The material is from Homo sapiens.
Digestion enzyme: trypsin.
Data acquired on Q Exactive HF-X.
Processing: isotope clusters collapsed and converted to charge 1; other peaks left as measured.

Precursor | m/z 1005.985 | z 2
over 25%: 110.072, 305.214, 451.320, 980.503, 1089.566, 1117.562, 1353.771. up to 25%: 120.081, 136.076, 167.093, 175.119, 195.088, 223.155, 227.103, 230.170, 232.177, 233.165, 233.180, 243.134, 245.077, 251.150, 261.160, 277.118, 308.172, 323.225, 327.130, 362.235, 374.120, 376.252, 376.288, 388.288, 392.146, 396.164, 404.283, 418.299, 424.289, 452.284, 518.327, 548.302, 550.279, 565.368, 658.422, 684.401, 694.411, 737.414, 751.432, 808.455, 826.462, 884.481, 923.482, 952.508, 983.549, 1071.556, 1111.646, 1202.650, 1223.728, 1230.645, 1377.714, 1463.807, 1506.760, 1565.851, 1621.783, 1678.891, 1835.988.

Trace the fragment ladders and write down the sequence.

Neutral mass 2009.955 Da (precursor m/z 1005.985, 2+).

The b ions, taken from the N-terminus, build up from a proton (1.007):
b1 452.284: +451.277 = F with the terminal +304.21
b2 565.368: +113.084 = L/I
b3 694.411: +129.043 = E
b4 751.432: +57.021 = G
b5 808.455: +57.023 = G
b6 923.482: +115.027 = D
b7 980.503: +57.021 = G
b8 1117.562: +137.059 = H
b9 1230.645: +113.083 = L/I
b10 1377.714: +147.069 = F
b11 1506.760: +129.046 = E
b12 1621.783: +115.023 = D
What is left from the last b ion to MH+ less water: 371.17 = a gap that this step does not resolve

What the steps support is (tmtpro)-FLEGGDGHLFED(371.17 Da); they leave the rest open. Leu and Ile weigh the same, so both are written L.

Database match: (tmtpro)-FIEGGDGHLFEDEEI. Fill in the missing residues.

Gap 371.17 -> EEI (371.169)
Peptide mass: 2009.954 Da (calculated).

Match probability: 99%
Assignments: {"b8": 1117.562, "immonium H": 110.072, "a8": 1089.566, "b7": 980.503, "cleaved tag": 305.214, "b1": 452.284, "immonium F": 120.081, "b3": 694.411, "b9": 1230.645, "b6": 923.482, "a9": 1202.650, "b5": 808.455, "b2": 565.368, "a7": 952.508, "b12": 1621.783, "GH internal": 195.088, "b4": 751.432, "GH-CO internal": 167.093, "GHL internal": 308.172, "a1": 424.289, "HL internal": 251.150, "ED internal": 245.077, "LF-CO internal": 233.165, "b10": 1377.714, "y2-H2O": 243.134, "FED internal": 392.146, "EDE internal": 374.120, "FE internal": 277.118, "LF internal": 261.160, "b8-H2O^2+": 550.279, "b11": 1506.760, "HL-CO internal": 223.155}